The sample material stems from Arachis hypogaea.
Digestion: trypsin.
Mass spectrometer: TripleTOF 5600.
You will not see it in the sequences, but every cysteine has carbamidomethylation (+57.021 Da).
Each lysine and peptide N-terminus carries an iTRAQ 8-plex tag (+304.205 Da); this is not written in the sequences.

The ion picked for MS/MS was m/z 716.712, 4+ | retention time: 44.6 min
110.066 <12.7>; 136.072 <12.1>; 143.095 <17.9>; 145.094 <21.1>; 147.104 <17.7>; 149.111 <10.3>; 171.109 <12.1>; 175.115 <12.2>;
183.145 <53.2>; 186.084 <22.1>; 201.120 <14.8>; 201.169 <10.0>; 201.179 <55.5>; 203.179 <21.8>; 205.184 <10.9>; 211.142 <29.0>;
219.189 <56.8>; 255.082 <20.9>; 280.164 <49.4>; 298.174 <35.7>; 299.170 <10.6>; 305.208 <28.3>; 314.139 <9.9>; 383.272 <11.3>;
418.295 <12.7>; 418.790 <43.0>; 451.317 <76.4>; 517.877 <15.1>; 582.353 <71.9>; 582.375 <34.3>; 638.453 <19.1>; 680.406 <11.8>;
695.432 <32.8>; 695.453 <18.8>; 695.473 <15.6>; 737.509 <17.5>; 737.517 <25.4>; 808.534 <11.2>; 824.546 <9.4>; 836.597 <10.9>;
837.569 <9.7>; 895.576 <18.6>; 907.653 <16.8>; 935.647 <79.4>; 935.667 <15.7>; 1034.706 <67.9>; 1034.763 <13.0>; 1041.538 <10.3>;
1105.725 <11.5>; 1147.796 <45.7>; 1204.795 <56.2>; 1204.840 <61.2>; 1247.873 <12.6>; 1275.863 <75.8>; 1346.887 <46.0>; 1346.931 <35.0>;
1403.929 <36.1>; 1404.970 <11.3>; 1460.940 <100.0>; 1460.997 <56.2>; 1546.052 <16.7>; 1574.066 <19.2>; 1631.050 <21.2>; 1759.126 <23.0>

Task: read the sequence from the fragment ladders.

Neutral precursor mass: 2862.819 Da, from m/z 716.712 at charge 4+.

y series, C-terminal residue first, counted from water plus a proton (19.018):
y1 451.317: +432.299 = K(+304.21)
y2 582.353: +131.036 = M
y3 695.453: +113.100 = L/I
y4 808.534: +113.081 = L/I
y5 895.576: +87.042 = S
Last y ion to whole peptide (MH+): 1968.25 = an unread stretch

b ladder, read from the N-terminal end, beginning with a proton (1.007):
b1 737.517: +736.510 = K(+304.21) with the terminal +304.21
b2 836.597: +99.080 = V
b3 935.647: +99.050 = V
b4 1034.706: +99.059 = V
b5 1147.796: +113.090 = L/I
b? 1275.863: +128.067 = a gap consistent with Q, or A + G
b? 1346.887: +71.024 = A
b? 1460.940: +114.053 = a mass that would fit N, or G + G
b? 1631.050: +170.110 = a gap consistent with A + V, or G + L/I
b? 1759.126: +128.076 = Q

Across the two ladders, b 1759.126 to the complement of y 895.576: 210.13 = a gap consistent with L/I + P

That gives KVVVL{128.067}A{114.053}{170.110}Q{210.13}SLLMK; these steps do not settle the rest. Mass does not tell L from I, so L stands for either.

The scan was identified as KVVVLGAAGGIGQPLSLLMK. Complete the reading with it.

128.067 Da is GA, whose residues add up to 128.059.
114.053 Da is GG, whose residues add up to 114.043.
170.110 Da is IG, whose residues add up to 170.106.
210.13 Da is PL, whose residues add up to 210.137.
Peptide mass: 2862.786 Da (calculated).

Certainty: 99%
Matched peaks: 1460.940 = b10, 935.647 = b3, 451.317 = y1, 1275.863 = b7, 582.353 = y2, 1034.706 = b4, 1204.840 = b6, 280.164 = internal-PLS-18, 1346.887 = b8, 1147.796 = b5, 418.790 = b2^2+, 1403.929 = b9, 298.174 = internal-PLS, 737.517 = b1, 1759.126 = b13, 1631.050 = b12, 695.453 = y3, 895.576 = y5, 907.653 = a3, 1247.873 = a7, 808.534 = y4, 836.597 = b2, 299.170 = internal-IGQ